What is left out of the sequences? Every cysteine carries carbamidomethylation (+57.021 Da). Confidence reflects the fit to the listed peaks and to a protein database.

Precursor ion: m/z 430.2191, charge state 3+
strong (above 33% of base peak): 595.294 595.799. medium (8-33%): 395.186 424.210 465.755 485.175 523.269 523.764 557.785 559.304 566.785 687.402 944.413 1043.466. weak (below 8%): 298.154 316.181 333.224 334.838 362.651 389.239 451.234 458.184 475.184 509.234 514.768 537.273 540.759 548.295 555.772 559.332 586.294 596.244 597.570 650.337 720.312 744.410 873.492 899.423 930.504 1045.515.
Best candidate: VGSDGWKPESVK (very strong, 99%)
Backbone bonds with an ion: 7 of 11; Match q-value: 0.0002; Precursor neutral mass: 1287.635 Da; Order taken from the database: G5-W6, P8-S10, V11-K12
Peak assignments: y8++ at 465.76, y9++ at 523.27, y10-H2O++ at 557.79, y5 at 559.30, y10++ at 566.79, y11-H2O++ at 586.29, y11++ at 595.29, y11++ iso1 at 595.80, y6 at 687.40, y8 at 930.50, b10 at 1043.47

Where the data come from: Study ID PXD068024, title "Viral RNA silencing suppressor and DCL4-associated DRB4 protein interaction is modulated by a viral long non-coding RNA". Sample organism: Nicotiana benthamiana. The proteins were cleaved with trypsin.